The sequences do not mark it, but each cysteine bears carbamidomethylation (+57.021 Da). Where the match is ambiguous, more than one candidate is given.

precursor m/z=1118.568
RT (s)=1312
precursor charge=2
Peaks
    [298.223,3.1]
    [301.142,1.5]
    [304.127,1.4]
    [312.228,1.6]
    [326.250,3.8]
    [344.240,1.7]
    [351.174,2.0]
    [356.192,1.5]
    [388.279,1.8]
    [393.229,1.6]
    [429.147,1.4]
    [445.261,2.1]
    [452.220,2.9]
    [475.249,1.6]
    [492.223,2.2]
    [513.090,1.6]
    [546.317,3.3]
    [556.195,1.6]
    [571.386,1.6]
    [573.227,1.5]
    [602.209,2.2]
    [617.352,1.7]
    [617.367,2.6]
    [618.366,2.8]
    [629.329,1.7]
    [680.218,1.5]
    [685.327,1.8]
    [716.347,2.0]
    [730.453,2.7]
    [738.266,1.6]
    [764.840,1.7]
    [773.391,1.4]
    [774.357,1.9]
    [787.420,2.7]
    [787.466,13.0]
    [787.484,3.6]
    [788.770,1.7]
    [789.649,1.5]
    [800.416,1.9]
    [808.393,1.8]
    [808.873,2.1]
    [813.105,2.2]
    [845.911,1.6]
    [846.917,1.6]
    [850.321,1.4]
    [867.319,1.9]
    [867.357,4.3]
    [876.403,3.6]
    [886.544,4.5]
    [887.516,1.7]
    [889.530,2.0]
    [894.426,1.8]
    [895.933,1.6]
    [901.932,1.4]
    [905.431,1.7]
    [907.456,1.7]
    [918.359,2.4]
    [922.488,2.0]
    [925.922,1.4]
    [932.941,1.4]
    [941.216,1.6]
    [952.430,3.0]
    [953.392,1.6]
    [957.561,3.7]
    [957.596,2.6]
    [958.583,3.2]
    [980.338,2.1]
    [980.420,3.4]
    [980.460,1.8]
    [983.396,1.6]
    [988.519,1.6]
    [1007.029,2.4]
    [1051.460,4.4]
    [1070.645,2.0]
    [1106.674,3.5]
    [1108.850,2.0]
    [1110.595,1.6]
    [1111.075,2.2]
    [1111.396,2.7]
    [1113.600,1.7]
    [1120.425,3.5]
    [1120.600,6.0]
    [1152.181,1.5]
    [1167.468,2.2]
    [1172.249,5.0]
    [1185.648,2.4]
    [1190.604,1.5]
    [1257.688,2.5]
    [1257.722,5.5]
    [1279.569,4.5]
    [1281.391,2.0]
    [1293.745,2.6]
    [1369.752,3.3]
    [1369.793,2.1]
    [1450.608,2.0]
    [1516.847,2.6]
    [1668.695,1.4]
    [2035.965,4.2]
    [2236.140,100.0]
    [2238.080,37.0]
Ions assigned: 546.317 (y5) | 617.367 (y6) | 730.453 (y7) | 787.466 (y8) | 886.544 (y9) | 957.561 (y10) | 1070.645 (y11) | 1369.793 (y14) | 1516.847 (y15) | 980.420 (b9) | 1051.460 (b10) | 1279.569 (b12) | 922.488 (y18-H2O^2) | 952.430 (a9) | 2236.140 (parent)
ID: SGETEDTFIADLAVGLATGQIK
Match probability: 90%
PTMs: none
Share of listed intensity explained: 41%
Bond coverage: 11 of 21
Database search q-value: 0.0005

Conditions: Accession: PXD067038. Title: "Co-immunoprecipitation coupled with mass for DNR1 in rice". In terms of species, the sample is from Oryza sativa. Sample conditions: strain: Zhonghua 11; genotype: pAct::DNR1-Flag transgenic; treatment: anti-Flag co-immunoprecipitation of DNR1-Flag; extract: anti-Flag immunoprecipitate, gel band. The protease used was trypsin. Precursors were fragmented using CID; instrument: autoflex.